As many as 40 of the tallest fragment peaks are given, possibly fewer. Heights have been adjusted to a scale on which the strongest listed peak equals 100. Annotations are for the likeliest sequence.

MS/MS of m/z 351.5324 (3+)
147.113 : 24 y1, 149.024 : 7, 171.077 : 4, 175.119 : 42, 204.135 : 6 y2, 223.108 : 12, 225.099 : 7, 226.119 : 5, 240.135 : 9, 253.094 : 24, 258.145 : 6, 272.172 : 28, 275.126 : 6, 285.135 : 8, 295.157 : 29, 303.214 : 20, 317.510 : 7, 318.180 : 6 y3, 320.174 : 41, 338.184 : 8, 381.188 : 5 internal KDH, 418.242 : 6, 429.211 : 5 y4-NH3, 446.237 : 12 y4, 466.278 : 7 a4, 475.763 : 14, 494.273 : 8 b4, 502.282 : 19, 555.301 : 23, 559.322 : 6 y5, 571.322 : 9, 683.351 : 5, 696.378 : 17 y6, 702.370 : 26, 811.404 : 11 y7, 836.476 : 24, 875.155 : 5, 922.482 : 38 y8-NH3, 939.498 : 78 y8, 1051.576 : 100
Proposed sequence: IKDHLQNGK
Confidence: 0.99
Mods: none
Theoretical neutral mass: 1051.5774 Da
Mass error: -2.0 ppm
Matched intensity: 31%
Cleavages seen: 8 of 8
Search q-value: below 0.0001
Protein: Nucleolar RNA helicase 2 (Ddx21, Q9JIK5)
Protein's organism: Mus musculus
Stretches of unproven order: none

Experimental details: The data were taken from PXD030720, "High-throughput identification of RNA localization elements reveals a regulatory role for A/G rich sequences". Sample organism: Mus musculus. The study identifies RNA sequence elements in mouse 3′ UTRs that direct transcripts to neurites, using a massively parallel reporter assay in neuronal cell lines. Proteins binding the identified localization elements were found by pull-down with desthiobiotinylated RNA probes from lysates of differentiated CAD or N2a cells, followed by LC-MS/MS. Experimental condition: material: RNA pull-down eluate from differentiated neuronal cell lysate; extract: desthiobiotinylated RNA affinity purification. The sample was digested using trypsin. The instrument used was Q Exactive HF. Fragments with a clear isotope pattern were recalculated as singly charged ions.